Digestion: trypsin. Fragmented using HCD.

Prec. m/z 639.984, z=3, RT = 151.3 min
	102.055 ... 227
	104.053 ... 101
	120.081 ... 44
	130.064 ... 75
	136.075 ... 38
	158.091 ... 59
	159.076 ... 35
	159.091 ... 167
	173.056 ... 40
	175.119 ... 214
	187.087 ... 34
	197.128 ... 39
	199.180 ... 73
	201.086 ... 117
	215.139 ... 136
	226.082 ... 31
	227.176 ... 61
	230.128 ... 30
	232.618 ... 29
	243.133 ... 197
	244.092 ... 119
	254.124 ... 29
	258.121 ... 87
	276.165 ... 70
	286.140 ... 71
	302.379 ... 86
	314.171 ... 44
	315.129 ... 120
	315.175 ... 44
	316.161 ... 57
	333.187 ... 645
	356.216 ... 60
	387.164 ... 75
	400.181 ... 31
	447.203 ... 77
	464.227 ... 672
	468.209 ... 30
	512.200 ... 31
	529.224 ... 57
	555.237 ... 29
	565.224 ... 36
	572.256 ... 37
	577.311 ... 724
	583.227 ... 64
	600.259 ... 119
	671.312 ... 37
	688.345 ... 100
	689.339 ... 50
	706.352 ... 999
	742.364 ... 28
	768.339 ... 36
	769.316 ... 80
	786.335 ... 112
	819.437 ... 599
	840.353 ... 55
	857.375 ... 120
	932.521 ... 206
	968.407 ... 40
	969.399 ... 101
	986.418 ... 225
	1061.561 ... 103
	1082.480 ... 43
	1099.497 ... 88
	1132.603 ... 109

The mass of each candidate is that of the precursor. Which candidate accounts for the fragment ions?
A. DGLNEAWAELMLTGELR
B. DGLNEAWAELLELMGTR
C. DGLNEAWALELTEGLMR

Answer: B, DGLNEAWAELLELMGTR. b and y ion matches: 14 for A, 20 for B and 13 for C.

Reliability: near certain, 99%
Ions assigned:
- y1, 175.119
- y2, 276.165
- y3, 333.187
- y4, 464.227
- y4++, 232.618
- y5, 577.311
- y6, 706.352
- y7, 819.437
- y8, 932.521
- y9, 1061.561
- y10, 1132.603
- b2, 173.056
- b3, 286.140
- b4, 400.181
- b5, 529.224
- b6, 600.259
- b7, 786.335
- b8, 857.375
- b9, 986.418
- b10, 1099.497
- y1-NH3, 158.091
- y3-H2O, 315.175
- y3-NH3, 316.161
- y4-NH3, 447.203
- y6-H2O, 688.345
- b5-NH3, 512.200
- b6-NH3, 583.227
- b7-NH3, 769.316
- b8-NH3, 840.353
- b9-H2O, 968.407
- b9-NH3, 969.399
- b10-NH3, 1082.480
- internal GT, 159.076
- internal LL-CO, 199.180
- internal EA, 201.086
- internal EL-CO, 215.139
- internal NE-H2O, 226.082
- internal LL, 227.176
- internal AW-CO, 230.128
- internal EL, 243.133
- internal NE, 244.092
- internal AW, 258.121
- internal AEL, 314.171
- internal NEA, 315.129
- internal ELL, 356.216
- internal EAW, 387.164
- immonium E, 102.055
- immonium M, 104.053
- immonium W, 159.091
- y6-H2O isotope, 689.339